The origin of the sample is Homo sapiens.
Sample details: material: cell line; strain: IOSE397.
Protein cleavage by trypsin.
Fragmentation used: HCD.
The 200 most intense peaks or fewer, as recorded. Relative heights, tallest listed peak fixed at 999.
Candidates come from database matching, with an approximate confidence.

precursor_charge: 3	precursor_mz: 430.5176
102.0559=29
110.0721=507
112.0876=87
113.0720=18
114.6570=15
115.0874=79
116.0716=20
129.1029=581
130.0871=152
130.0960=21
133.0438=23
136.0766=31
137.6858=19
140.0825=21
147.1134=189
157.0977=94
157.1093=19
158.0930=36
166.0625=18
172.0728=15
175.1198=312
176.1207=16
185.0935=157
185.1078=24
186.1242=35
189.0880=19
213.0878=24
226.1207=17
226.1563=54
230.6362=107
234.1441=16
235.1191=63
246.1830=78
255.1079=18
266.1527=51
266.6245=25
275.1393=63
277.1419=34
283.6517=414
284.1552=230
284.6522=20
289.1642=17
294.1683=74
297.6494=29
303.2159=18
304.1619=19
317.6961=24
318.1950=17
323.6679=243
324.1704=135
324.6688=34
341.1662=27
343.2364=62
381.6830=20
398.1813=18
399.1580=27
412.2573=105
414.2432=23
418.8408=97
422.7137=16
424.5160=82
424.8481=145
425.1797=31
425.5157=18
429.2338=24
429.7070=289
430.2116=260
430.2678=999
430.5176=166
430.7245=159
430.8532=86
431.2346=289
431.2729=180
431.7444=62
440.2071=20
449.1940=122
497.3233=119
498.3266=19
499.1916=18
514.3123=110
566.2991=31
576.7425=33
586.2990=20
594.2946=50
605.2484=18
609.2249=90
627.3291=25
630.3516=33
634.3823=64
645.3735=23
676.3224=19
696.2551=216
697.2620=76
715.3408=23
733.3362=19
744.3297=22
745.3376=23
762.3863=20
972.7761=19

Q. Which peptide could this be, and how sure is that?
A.
1. HRYHSC(+57.02)C(+57.02)NR, probability 0.99

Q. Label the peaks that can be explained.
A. 110.0721 (H immonium) | 175.1198 (y(1)) | 696.2551 (y(5)) | 430.5176 (parent(3+)) | 424.8481 (parent-NH3(3+)) | 449.1940 (y(3)) | 609.2249 (y(4)) | 112.0876 (R-NH3 immonium) | 430.8532 (parent(3+) M+1) | 424.5160 (parent-H2O(3+)) | 697.2620 (y(5) M+1) | 294.1683 (b(2)) | 594.2946 (b(4)) | 158.0930 (y(1)-NH3) | 277.1419 (b(2)-NH3) | 576.7425 (y(8)(2+)) | 136.0766 (Y immonium) | 566.2991 (a(4)) | 425.1797 (parent-NH3(3+) M+1) | 297.6494 (b(4)(2+)) | 341.1662 (b(5)(2+)) | 133.0438 (C(cam) immonium) | 440.2071 (b(3)-NH3) | 157.1093 (y(1)-H2O) | 425.5157 (parent-NH3(3+) M+2) | 289.1642 (y(2))

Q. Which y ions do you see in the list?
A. y1, y2, y3, y4, y5 and y8.

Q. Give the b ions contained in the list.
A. b2, b4 and b5.

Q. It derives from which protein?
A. Nucleolar complex protein 4 homolog (NOC4L, Q9BVI4), residues 94 to 102.